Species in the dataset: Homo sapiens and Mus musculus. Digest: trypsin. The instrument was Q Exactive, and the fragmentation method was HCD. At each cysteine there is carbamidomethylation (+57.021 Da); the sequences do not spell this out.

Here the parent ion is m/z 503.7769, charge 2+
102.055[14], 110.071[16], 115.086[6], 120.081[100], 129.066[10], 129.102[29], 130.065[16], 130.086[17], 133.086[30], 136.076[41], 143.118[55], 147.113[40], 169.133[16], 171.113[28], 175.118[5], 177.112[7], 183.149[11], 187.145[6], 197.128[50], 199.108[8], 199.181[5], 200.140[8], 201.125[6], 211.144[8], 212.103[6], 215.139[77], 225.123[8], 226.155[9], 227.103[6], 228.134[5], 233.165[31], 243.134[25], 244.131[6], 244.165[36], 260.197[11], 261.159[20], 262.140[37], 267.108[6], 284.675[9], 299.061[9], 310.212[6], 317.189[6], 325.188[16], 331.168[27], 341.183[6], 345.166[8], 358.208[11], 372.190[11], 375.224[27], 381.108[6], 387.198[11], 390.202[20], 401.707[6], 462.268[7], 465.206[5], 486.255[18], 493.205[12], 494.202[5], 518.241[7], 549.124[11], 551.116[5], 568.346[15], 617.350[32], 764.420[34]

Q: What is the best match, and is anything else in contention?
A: EIFLEIDK (prob. 98%)

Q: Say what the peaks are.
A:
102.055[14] a(1), 110.071[16] unassigned, 115.086[6] unassigned, 120.081[100] imm F, 129.066[10] unassigned, 129.102[29] y(1)-H2O, 130.065[16] unassigned, 130.086[17] y(1)-NH3, 133.086[30] unassigned, 136.076[41] unassigned, 143.118[55] unassigned, 147.113[40] y(1), 169.133[16] unassigned, 171.113[28] unassigned, 175.118[5] unassigned, 177.112[7] unassigned, 183.149[11] unassigned, 187.145[6] unassigned, 197.128[50] unassigned, 199.108[8] unassigned, 199.181[5] unassigned, 200.140[8] unassigned, 201.125[6] unassigned, 211.144[8] unassigned, 212.103[6] unassigned, 215.139[77] a(2), 225.123[8] b(2)-H2O, 226.155[9] unassigned, 227.103[6] unassigned, 228.134[5] unassigned, 233.165[31] int. IF-CO, 243.134[25] b(2), 244.131[6] y(2)-H2O, 244.165[36] unassigned, 260.197[11] unassigned, 261.159[20] int. IF, 262.140[37] y(2), 267.108[6] unassigned, 284.675[9] unassigned, 299.061[9] unassigned, 310.212[6] unassigned, 317.189[6] unassigned, 325.188[16] unassigned, 331.168[27] unassigned, 341.183[6] unassigned, 345.166[8] unassigned, 358.208[11] unassigned, 372.190[11] b(3)-H2O, 375.224[27] y(3), 381.108[6] unassigned, 387.198[11] unassigned, 390.202[20] b(3), 401.707[6] unassigned, 462.268[7] unassigned, 465.206[5] unassigned, 486.255[18] y(4)-H2O, 493.205[12] unassigned, 494.202[5] unassigned, 518.241[7] unassigned, 549.124[11] unassigned, 551.116[5] unassigned, 568.346[15] unassigned, 617.350[32] y(5), 764.420[34] y(6)

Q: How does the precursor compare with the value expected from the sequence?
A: The calculated m/z comes out at 503.7764, for an error of +1.0 ppm.

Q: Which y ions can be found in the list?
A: y1, y2, y3, y5 and y6.

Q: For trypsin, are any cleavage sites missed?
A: No, none.

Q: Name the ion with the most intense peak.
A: The annotation at m/z 120.081 is imm F, which stands for the immonium ion of phenylalanine.